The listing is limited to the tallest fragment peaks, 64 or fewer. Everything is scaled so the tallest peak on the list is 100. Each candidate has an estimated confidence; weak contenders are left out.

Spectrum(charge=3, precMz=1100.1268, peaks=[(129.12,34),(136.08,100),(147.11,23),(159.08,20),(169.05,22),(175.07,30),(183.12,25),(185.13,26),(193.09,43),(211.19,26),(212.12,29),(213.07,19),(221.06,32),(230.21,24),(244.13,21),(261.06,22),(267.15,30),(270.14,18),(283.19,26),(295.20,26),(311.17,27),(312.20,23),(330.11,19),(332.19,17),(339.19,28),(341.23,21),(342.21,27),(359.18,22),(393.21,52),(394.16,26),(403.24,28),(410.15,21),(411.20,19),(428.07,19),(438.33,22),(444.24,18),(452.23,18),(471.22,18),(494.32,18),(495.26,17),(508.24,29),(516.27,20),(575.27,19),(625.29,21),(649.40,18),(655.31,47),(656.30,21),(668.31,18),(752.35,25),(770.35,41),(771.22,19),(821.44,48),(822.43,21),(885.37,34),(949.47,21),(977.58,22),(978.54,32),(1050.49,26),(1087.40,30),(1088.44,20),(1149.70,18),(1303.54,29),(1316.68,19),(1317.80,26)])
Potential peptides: unknown

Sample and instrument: Source species: Mus musculus. MS/MS acquired on Orbitrap Fusion Lumos. Low-resolution MS/MS; allow 0.5 m/z on fragment masses.